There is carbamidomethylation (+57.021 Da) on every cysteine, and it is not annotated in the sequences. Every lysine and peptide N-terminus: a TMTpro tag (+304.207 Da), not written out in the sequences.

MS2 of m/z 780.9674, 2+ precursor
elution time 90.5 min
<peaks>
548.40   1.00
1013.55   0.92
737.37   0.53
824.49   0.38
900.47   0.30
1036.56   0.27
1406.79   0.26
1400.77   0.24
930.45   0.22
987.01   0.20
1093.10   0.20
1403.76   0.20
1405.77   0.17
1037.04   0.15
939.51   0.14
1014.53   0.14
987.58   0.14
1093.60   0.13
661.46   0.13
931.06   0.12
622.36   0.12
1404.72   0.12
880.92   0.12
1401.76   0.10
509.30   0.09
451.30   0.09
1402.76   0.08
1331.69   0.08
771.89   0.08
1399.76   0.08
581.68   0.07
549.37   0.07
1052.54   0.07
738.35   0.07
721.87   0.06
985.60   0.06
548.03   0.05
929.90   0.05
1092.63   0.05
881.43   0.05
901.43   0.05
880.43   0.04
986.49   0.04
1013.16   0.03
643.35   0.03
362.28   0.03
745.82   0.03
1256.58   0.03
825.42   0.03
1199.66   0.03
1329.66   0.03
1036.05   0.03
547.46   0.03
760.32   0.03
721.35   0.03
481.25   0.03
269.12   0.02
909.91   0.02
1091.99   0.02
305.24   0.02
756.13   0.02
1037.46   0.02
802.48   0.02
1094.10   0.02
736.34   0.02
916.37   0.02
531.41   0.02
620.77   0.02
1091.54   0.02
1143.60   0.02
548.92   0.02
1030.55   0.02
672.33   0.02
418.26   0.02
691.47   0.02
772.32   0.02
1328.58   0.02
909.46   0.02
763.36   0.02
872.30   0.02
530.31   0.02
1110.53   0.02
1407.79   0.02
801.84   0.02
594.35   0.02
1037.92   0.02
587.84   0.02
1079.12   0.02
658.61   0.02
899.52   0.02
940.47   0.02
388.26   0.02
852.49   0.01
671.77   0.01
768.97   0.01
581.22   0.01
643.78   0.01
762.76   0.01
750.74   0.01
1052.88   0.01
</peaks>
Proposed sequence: GFLDYLPK
Match probability: 0.99
Not ruled out: none found
PTMs: only the fixed ones | Molecular formula: C63[13C]14H119N11[15N]4O18 | Theoretical neutral mass: 1559.9209 Da | Mass error: -0.4 ppm | Intensity explained: 50% | Bonds covered: 7 of 7 | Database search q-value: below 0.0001 | Protein: Vitamin B12 ABC transporter, B12-binding component BtuF (KY5_3634, A0A291QAK3) | Organism: Streptomyces formicae | Order taken from the database: none
Fragment matches: 362.28 [b1] | 451.30 [y1] | 481.25 [a2] | 509.30 [b2] | 531.41 [y2-NH3] | 548.40 [y2] | 622.36 [b3] | 643.35 [y3-H2O] | 661.46 [y3] | 737.37 [b4] | 738.35 [b4 M+1] | 771.89 [precursor-H2O(2+)] | 824.49 [y4] | 825.42 [y4 M+1] | 900.47 [b5] | 901.43 [b5 M+1] | 939.51 [y5] | 940.47 [y5 M+1] | 985.60 [a6] | 1013.55 [b6] | 1014.53 [b6 M+1] | 1052.54 [y6] | 1092.63 [b7-H2O] | 1199.66 [y7]

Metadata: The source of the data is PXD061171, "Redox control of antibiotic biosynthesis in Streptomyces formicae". The material is from Streptomyces formicae. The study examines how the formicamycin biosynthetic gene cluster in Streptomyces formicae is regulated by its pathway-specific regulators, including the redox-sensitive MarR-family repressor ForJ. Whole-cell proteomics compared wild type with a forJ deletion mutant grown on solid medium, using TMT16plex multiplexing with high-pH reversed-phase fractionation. The sample: material: whole-cell biomass; medium: SFM agar; time: 5 days growth. Peptides were produced with trypsin as the protease. Instrument = Orbitrap Eclipse; fragmentation = CID. Fragments were measured at unit resolution, so match them within 0.5 m/z.